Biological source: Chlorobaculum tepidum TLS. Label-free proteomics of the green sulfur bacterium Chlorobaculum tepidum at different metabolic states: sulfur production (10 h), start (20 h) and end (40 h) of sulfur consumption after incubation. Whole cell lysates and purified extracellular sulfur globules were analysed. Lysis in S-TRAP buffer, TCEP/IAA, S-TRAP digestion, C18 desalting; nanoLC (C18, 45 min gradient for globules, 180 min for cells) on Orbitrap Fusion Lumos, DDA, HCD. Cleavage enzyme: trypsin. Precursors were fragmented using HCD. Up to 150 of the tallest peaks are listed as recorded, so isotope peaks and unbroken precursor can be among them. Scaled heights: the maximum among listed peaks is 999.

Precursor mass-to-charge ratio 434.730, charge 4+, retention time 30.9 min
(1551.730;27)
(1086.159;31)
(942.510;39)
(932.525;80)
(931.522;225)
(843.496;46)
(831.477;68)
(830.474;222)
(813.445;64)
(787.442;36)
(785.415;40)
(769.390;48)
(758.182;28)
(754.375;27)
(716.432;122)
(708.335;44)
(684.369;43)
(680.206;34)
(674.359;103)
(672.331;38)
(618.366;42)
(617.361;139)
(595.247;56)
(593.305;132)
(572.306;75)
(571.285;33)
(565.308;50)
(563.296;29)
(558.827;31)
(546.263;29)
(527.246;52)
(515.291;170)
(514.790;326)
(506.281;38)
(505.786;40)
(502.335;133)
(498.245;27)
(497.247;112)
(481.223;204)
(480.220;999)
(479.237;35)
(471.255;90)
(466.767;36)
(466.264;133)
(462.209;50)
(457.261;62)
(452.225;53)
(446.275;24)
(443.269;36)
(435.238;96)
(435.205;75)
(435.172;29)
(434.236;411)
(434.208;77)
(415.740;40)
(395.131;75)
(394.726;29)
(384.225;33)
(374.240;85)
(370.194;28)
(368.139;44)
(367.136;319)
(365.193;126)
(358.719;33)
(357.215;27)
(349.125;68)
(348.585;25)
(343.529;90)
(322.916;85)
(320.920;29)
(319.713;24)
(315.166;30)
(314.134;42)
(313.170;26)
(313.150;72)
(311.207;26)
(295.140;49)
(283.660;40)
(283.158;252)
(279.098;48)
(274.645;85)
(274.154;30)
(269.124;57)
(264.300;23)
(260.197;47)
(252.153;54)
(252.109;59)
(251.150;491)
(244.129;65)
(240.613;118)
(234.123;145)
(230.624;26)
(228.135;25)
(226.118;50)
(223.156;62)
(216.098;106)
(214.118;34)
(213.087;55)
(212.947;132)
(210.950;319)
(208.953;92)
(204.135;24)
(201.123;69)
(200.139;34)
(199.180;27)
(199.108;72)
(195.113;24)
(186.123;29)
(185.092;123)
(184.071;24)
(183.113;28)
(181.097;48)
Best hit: IHNDIDPTNVDKNIK
P(correct): 0.99
Lower-ranked matches: none found
Modified residues: none | Monoisotopic mass: 1734.8901 Da | Intensity explained: 63% | Bonds covered: 12 of 14 | Protein: Acetolactate synthase (ilvB, Q8KER5) | Residues: 303-317 | Taxon: Chlorobaculum tepidum | Order not shown by the fragments: I1-H2, I14-K15
Peak labels: y2 at 260.197, y3 at 374.240, y4 at 502.335, y5 at 617.361, y6 at 716.432, y6++ at 358.719, y7 at 830.474, y7++ at 415.740, y8 at 931.522, y8++ at 466.264, y9++ at 514.790, y9+++ at 343.529, y10++ at 572.306, b2 at 251.150, b3 at 365.193, b4 at 480.220, b4++ at 240.613, b5 at 593.305, b6 at 708.335, y3-NH3 at 357.215, y7-NH3 at 813.445, y8-H2O++ at 457.261, y9-H2O++ at 505.786, y9-NH3++ at 506.281, y10-H2O++ at 563.296, b4-H2O at 462.209, a2 at 223.156, a4 at 452.225, a5 at 565.308, int(PT-H2O) at 181.097, int(DP-CO) at 185.092, int(NV-CO) at 186.123, int(PT) at 199.108, int(NI-CO) at 200.139, int(DP) at 213.087, int(NV) at 214.118, int(TN) at 216.098, int(NI) at 228.135, int(DK) at 244.129, int(HN) at 252.109, int(PTN-H2O) at 295.140, int(PTN) at 313.150, int(DPT) at 314.134, int(TNV) at 315.166, int(HND) at 367.136, int(DKNI) at 471.255, int(PTNVD) at 527.246, b2 M+1 at 252.153, int(HND) M+1 at 368.139, y8++ M+1 at 466.767, b4 M+1 at 481.223, y9++ M+1 at 515.291, y5 M+1 at 618.366, y7 M+1 at 831.477, y8 M+1 at 932.525